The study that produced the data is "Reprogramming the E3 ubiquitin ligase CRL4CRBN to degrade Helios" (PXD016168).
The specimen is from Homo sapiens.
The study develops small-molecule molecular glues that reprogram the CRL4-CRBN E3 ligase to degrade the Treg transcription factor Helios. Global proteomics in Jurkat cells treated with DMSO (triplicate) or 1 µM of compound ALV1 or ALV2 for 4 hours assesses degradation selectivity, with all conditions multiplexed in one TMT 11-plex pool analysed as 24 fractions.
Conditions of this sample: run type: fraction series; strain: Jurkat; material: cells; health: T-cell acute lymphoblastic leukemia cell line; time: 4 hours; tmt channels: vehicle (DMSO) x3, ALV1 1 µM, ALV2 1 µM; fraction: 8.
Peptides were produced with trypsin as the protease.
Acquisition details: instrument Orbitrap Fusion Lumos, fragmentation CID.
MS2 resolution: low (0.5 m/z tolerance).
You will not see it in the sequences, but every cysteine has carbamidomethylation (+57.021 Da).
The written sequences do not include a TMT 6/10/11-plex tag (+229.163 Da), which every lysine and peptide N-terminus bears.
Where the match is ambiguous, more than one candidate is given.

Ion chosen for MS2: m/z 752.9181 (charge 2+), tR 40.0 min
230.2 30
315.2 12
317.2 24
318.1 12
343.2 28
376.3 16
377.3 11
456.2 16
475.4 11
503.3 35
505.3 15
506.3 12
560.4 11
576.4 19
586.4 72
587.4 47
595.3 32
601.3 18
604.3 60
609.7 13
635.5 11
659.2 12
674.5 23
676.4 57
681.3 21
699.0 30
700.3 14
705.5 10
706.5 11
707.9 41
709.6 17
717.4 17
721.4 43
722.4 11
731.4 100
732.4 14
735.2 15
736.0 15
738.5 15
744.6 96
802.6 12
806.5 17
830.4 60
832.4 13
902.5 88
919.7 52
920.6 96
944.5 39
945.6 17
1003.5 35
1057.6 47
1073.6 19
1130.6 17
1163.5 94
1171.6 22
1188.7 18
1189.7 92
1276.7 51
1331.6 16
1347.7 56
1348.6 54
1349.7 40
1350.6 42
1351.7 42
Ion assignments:
317.2  b1
376.3  y1
505.3  y2
586.4  b4
595.3  y9²⁺
681.3  b5-H2O
705.5  y4
806.5  y5
919.7  y6
1073.6  y8-H2O
1171.6  y9-NH3
1188.7  y9
Potential peptides:
1. SPGDLTAEEK 0.95
Matched intensity: 15%
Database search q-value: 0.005
Protein's organism: Homo sapiens